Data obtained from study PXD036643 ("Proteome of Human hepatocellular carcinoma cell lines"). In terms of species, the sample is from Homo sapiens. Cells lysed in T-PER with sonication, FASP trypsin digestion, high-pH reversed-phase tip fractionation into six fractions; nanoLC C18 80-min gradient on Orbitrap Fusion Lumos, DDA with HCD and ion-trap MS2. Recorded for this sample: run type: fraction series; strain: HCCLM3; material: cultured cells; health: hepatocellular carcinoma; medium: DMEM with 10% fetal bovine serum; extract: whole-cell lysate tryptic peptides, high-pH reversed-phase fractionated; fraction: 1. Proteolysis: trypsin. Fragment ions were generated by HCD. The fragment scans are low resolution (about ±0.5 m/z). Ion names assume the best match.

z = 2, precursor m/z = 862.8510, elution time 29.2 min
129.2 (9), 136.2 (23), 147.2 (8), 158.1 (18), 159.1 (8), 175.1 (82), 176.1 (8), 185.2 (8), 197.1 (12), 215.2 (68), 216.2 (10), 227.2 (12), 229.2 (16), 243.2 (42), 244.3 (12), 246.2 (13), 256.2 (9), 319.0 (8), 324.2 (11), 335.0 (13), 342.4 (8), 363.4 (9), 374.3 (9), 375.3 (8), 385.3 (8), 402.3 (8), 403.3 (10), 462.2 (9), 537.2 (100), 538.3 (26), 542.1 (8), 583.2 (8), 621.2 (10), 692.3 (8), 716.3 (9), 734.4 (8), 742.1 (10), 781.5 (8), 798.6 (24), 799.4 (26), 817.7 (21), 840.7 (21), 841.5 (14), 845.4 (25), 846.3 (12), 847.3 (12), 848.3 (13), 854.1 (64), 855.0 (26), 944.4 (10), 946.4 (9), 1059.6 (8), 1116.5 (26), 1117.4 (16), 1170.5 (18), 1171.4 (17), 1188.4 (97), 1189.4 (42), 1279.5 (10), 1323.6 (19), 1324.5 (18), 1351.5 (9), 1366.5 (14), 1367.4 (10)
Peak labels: none
Peptide call: unidentified
Precursor neutral mass: 1723.687 Da